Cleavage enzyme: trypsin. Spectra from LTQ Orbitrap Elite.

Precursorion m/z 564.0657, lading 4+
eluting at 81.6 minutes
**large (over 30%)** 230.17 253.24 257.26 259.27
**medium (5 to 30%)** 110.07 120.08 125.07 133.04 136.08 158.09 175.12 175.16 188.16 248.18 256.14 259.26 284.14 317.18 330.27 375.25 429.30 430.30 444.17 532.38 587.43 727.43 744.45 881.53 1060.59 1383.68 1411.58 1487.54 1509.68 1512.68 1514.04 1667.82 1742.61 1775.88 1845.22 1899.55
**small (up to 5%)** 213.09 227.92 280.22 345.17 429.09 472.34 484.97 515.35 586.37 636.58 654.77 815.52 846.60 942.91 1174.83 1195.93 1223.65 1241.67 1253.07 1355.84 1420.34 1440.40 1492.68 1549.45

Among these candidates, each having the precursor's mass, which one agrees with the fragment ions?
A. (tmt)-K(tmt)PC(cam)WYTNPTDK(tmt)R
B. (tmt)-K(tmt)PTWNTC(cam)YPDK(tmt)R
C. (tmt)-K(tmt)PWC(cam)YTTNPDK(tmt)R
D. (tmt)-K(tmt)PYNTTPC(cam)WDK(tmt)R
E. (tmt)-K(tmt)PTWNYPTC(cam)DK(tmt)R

The answer is C. How many b and y ions match? 5 for A, 4 for B, 7 for C, 3 for D and 3 for E.

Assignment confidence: 0.99
Identified fragments:
| m/z | ion |
|---|---|
| 133.04 | immonium C(cam) |
| 136.08 | immonium Y |
| 158.09 | y1-NH3 |
| 175.12 | y1 |
| 230.17 | cleaved tag |
| 515.35 | y2-NH3 |
| 532.38 | y2 |
| 587.43 | b1 |
| 727.43 | y4-NH3 |
| 744.45 | y4 |
| 1060.59 | y7 |
| 1223.65 | y8 |
| 1383.68 | y9 |